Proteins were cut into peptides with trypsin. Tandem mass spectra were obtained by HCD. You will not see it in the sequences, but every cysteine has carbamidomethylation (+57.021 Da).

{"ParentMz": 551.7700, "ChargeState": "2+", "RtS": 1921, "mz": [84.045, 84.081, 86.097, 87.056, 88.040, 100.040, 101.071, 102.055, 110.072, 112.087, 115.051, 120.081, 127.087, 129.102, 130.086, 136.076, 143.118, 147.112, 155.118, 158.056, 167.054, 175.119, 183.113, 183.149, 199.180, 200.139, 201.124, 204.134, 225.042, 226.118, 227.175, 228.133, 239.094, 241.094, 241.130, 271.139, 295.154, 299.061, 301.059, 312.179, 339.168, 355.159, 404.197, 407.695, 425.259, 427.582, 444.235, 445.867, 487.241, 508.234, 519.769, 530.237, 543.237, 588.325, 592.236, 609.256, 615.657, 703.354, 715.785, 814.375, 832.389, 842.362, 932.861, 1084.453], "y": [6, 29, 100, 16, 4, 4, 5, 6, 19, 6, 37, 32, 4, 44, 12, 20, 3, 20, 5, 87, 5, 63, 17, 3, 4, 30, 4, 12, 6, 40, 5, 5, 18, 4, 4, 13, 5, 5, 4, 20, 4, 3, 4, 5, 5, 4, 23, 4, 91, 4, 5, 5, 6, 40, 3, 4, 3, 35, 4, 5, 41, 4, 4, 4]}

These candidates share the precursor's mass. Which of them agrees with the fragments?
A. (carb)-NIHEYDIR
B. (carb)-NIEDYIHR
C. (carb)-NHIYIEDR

B

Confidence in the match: 99%
Fragment matches: 84.045: immonium E-H2O, 86.097: immonium L/I, 87.056: immonium N, 88.040: immonium D, 102.055: immonium E, 110.072: immonium H, 112.087: immonium R-NH3, 136.076: immonium Y, 158.056: b1, 175.119: y1, 271.139: b2, 295.154: y2-NH3, 312.179: y2, 407.695: y6-H2O++, 425.259: y3, 588.325: y4, 703.354: y5, 814.375: y6-H2O, 832.389: y6